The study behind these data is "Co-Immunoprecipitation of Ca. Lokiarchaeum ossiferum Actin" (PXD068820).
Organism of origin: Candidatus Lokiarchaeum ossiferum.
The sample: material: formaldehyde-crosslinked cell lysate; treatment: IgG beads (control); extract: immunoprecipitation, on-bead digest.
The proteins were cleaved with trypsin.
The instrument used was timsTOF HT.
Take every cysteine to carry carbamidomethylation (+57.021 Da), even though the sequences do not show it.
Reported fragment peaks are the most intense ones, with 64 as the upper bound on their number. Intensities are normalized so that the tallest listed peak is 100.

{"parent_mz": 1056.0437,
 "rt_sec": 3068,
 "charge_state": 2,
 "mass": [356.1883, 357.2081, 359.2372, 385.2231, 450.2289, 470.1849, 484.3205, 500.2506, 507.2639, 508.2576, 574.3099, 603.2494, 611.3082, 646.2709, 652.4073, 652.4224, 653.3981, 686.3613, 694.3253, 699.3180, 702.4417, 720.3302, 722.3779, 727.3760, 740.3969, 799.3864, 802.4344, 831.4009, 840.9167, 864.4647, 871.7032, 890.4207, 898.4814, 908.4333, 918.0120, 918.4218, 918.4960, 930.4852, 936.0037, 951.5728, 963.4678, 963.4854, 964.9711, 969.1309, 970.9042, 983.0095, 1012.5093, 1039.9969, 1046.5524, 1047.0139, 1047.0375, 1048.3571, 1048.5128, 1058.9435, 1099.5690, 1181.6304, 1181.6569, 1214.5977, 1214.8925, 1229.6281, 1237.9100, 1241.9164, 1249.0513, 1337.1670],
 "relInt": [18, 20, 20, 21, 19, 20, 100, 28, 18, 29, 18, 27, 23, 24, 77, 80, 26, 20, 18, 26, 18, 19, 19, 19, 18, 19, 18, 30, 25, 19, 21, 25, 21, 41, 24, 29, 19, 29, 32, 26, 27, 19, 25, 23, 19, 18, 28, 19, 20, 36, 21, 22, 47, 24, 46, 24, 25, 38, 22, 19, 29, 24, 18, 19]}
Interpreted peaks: 359.2372 -> y3 +IAR, 802.4344 -> y7, 1099.5690 -> y10 +PAE, 1214.5977 -> y11 +D, 500.2506 -> b5, 727.3760 -> b7 +VQ, 1012.5093 -> b10 +GID, 840.9167 -> y16-H2O²⁺, 1047.0375 -> precursor-H2O²⁺
ID: NQGLSVQGIDPAENISEIAR
Estimated confidence: probable, 90%
Modifications: none
Monoisotopic mass: 2110.0655 Da
Precursor error: +3.5 ppm
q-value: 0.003
Observed mass: 2110.073 Da
Residues the ladder does not order: N1-S5, V6-Q7, G8-I9, P11-E13, N14-E17, I18-R20